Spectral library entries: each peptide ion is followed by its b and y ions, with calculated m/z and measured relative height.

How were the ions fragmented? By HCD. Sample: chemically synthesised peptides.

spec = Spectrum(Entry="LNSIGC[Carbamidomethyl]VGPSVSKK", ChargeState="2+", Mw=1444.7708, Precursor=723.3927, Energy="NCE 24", mzs=[147.113,228.134,275.208,315.166,362.240,428.250,509.771,566.313,609.829,645.393,666.851,702.414,801.392,801.483,961.514,1018.535,1084.546,1131.619,1218.651,1299.673], intensities=[0.09,0.20,0.05,0.40,0.17,0.05,0.07,0.13,0.68,0.21,0.25,0.47,0.04,0.19,0.18,1.00,0.06,0.15,0.23,0.05], annotation=["y(1)","b(2)","y(2)","b(3)","y(3)","b(4)","y(10)++","y(11)++","y(12)++","y(6)","y(13)++","y(7)","b(8)","y(8)","y(9)","y(10)","b(11)","y(11)","y(12)","b(13)"])

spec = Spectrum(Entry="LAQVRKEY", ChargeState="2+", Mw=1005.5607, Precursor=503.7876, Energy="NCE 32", mzs=[182.081,185.128,313.187,347.698,411.727,413.251,439.219,447.246,568.357,595.320,694.388,696.452,822.447,825.494,893.484], intensities=[0.15,0.28,0.12,0.03,0.34,0.37,0.06,0.87,0.06,0.21,0.55,0.16,1.00,0.09,0.71], annotation=["y(1)","b(2)","b(3)","y(5)++","y(6)++","b(7)++","y(3)","y(7)++","b(5)","y(4)","y(5)","b(6)","y(6)","b(7)","y(7)"])

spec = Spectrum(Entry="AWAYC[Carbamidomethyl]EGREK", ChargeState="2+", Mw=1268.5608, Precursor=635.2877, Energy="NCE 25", mzs=[147.113,258.124,276.155,329.161,389.679,432.257,471.211,489.278,492.224,497.714,506.729,562.235,599.769,618.321,652.255,778.351,781.297,941.415,994.420,1012.452,1123.463], intensities=[0.07,0.96,0.04,0.50,0.03,0.02,0.27,0.17,0.06,0.01,0.85,0.01,0.46,0.19,0.03,0.49,0.02,0.61,0.08,1.00,0.08], annotation=["y(1)","b(2)","y(2)","b(3)","y(6)++","y(3)","y(7)++","y(4)","b(4)","b(8)++","y(8)++","b(9)++","y(9)++","y(5)","b(5)","y(6)","b(6)","y(7)","b(8)","y(8)","b(9)"])

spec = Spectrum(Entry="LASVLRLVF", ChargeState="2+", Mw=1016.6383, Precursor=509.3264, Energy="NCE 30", mzs=[166.086,185.128,265.155,272.160,320.711,371.229,377.253,534.340,640.414,647.424,746.492,753.498,833.524,852.567,904.561], intensities=[0.18,0.38,0.03,0.08,0.05,0.01,0.04,0.08,0.09,0.33,0.14,0.15,1.00,0.12,0.28], annotation=["y(1)","b(2)","y(2)","b(3)","b(6)++","b(4)","b(7)++","y(4)","b(6)","y(5)","y(6)","b(7)","y(7)","b(8)","y(8)"])

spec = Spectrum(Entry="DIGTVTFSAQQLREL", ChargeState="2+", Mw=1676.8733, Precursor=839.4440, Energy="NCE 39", mzs=[132.102,229.118,286.140,387.187,417.246,530.330,658.388,786.447,857.484,944.516,1091.584,1192.632,1291.700,1392.748,1449.770], intensities=[0.02,0.88,0.31,0.18,0.25,0.18,0.16,0.20,0.29,0.73,0.55,1.00,0.31,0.04,0.18], annotation=["y(1)","b(2)","b(3)","b(4)","y(3)","y(4)","y(5)","y(6)","y(7)","y(8)","y(9)","y(10)","y(11)","y(12)","y(13)"])

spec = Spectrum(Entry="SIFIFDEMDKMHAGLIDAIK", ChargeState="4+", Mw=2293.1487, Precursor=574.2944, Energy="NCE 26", mzs=[147.113,201.123,331.234,348.192,446.261,469.277,524.602,559.345,562.945,598.845,611.967,649.662,656.358,698.685,721.878,729.451,786.400,800.488,843.913,917.447,937.547,973.989], intensities=[0.04,0.22,0.03,0.04,0.02,0.01,0.02,0.02,0.02,0.04,0.30,0.19,0.02,1.00,0.05,0.05,0.05,0.04,0.12,0.44,0.01,0.02], annotation=["y(1)","b(2)","y(3)","b(3)","y(4)","y(9)++","y(14)+++","y(5)","y(15)+++","y(11)++","y(16)+++","y(17)+++","y(12)++","y(18)+++","y(13)++","y(7)","y(14)++","y(8)","y(15)++","y(16)++","y(9)","y(17)++"])

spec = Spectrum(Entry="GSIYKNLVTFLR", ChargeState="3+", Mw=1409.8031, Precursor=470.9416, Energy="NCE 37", mzs=[145.061,175.119,258.145,288.203,421.208,435.271,495.808,536.319,549.303,635.388,663.346,748.472,776.430,862.515,990.609], intensities=[0.04,0.26,0.05,0.13,0.05,0.19,0.01,1.00,0.04,0.17,0.20,0.08,0.10,0.15,0.03], annotation=["b(2)","y(1)","b(3)","y(2)","b(4)","y(3)","y(8)++","y(4)","b(5)","y(5)","b(6)","y(6)","b(7)","y(7)","y(8)"])

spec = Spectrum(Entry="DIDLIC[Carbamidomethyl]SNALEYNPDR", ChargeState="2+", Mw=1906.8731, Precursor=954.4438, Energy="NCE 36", mzs=[175.119,229.118,290.146,344.145,387.199,457.229,501.242,570.313,664.305,793.348,906.432,977.469,1002.456,1091.512,1178.544,1338.574,1451.658], intensities=[0.23,0.38,0.02,1.00,0.23,0.23,0.14,0.03,0.23,0.17,0.14,0.10,0.02,0.09,0.21,0.41,0.11], annotation=["y(1)","b(2)","y(2)","b(3)","y(3)","b(4)","y(4)","b(5)","y(5)","y(6)","y(7)","y(8)","b(9)","y(9)","y(10)","y(11)","y(12)"])